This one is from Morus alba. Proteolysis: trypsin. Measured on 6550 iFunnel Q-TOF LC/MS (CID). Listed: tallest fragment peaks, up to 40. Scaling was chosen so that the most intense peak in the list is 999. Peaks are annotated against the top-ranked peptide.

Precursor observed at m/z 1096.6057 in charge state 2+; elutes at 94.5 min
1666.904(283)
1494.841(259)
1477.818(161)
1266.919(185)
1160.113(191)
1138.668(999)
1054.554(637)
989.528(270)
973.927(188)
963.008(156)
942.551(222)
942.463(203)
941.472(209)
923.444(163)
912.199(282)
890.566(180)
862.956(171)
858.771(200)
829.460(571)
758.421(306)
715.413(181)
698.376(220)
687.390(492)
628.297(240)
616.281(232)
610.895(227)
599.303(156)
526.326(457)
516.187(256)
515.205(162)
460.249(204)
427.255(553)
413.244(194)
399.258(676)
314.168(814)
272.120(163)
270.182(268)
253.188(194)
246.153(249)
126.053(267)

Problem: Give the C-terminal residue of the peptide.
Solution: Arginine, written R.

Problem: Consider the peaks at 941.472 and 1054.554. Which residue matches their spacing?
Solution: They sit 113.082 apart, and that matches leucine or isoleucine (L/I) (residue mass 113.084).

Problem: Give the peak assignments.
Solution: y_2 +AR 246.15, y_4 +VD 460.25, y_7 +GGI 687.39, y_8 +A 758.42, y_9 +A 829.46, y_10 +I 942.55, y_12 +PV 1138.67, y_15 +QDI 1494.84, y_17 +GD 1666.90, b_3 +VVD 314.17, b_4 +L 427.26, b_5 +V 526.33, b_7 +GD 698.38, b_9 +QD 941.47, b_10 +I 1054.55, y_15-NH3 1477.82, b_9-H2O 923.44, internal LVG 270.18

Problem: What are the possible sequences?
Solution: VVDLVGDQDIPVIAAGGIVDAR
Certainty: 99%

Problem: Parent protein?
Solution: Putative nitronate monooxygenase (L484_010808, W9SAP4, Morus notabilis), residues 158 to 179.

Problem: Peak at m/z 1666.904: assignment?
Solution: The peak at m/z 1666.904 belongs to y_17, i.e. the last 17 residues (GDQDIPVIAAGGIVDAR), charge 1+.

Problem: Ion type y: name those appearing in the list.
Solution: y2, y4, y7, y8, y9, y10, y12, y15 and y17.

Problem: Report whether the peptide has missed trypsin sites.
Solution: No.